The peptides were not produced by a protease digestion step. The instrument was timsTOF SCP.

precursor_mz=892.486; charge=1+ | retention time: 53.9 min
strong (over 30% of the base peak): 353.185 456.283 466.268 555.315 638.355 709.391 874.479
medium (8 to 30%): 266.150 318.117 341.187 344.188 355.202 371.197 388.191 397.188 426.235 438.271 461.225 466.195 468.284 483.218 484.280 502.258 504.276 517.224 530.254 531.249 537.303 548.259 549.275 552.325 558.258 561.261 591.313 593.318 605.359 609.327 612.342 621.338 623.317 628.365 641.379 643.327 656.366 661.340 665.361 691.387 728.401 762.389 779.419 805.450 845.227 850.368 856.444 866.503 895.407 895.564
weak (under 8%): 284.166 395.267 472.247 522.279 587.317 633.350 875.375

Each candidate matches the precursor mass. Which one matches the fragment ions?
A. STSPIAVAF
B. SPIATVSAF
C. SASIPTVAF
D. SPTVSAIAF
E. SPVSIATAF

SPVSIATAF, option E.

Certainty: very high
Assigned peaks:
| m/z | ion |
|---|---|
| 284.166 | b3 |
| 353.185 | b4-H2O |
| 371.197 | b4 |
| 456.283 | a5 |
| 466.268 | b5-H2O |
| 468.284 | PVSIA internal |
| 484.280 | b5 |
| 504.276 | y5-H2O |
| 537.303 | b6-H2O |
| 555.315 | b6 |
| 591.313 | y6-H2O |
| 609.327 | y6 |
| 628.365 | a7 |
| 638.355 | b7-H2O |
| 656.366 | b7 |
| 709.391 | b8-H2O |
| 805.450 | y8 |
| 874.479 | prec-H2O |